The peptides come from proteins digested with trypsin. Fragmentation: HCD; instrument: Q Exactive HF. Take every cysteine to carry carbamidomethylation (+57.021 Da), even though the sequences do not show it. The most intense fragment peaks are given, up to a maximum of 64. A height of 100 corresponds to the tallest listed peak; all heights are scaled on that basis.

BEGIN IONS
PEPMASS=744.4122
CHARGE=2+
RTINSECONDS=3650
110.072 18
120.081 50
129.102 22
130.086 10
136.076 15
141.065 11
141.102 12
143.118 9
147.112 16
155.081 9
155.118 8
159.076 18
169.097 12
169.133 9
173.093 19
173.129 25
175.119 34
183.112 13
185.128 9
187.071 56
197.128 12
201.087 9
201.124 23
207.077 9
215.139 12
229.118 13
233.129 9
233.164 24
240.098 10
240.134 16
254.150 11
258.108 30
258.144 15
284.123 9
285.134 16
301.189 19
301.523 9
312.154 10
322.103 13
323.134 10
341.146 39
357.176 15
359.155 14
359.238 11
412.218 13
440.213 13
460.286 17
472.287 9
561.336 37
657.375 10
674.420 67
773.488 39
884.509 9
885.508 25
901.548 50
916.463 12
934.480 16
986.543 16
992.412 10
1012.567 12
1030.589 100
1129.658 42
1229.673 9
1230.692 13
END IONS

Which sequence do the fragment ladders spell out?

The precursor m/z of 744.4122 at charge 2+ translates to a neutral mass of 1486.810 Da.

y ions: C-terminus first, starting mass water plus a proton (19.018):
y1 175.119: +156.101 = R
y3 359.238: +184.119 = tentatively A + L/I, order unknown
y4 460.286: +101.048 = T
y5 561.336: +101.050 = T
y6 674.420: +113.084 = L/I
y7 773.488: +99.068 = V
y8 901.548: +128.060 = Q
y9 1030.589: +129.041 = E
y10 1129.658: +99.069 = V
Going from the last y ion to the whole peptide (MH+): 358.16 = a gap, left open

In the b series, reading runs from the N-terminus and begins at a proton (1.007):
b 187.071: +186.064 = tentatively W, or A + D, or E + G, order unknown
b 258.108: +71.037 = A
b 359.155: +101.047 = T

These singly charged ions give only part of the sequence: [186.064]ATVEQVLTT[184.119]R. L is written for L/I.

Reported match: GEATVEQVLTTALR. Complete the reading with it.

186.064 Da is GE, whose residues add up to 186.064.
184.119 Da is AL, whose residues add up to 184.121.
The peptide's calculated mass is 1486.799 Da.

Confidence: 99%
Assignments: y9 1030.589; y6 674.420; b2 187.071; y8 901.548; y10 1129.658; b4-18 341.146; y7 773.488; y5 561.336; y1 175.119; b3 258.108; int(TV-28) 173.129; int(TV) 201.124; int(AT) 173.093; a2 159.076; y4 460.286; int(VEQ) 357.176; b4 359.155; b5-18 440.213; int(VE) 229.118; int(TV-18) 183.112; int(LT-18) 197.128; int(LT) 215.139; y3 359.238; b3-18 240.098; int(AT-18) 155.081; int(AL) 185.128; int(EA) 201.087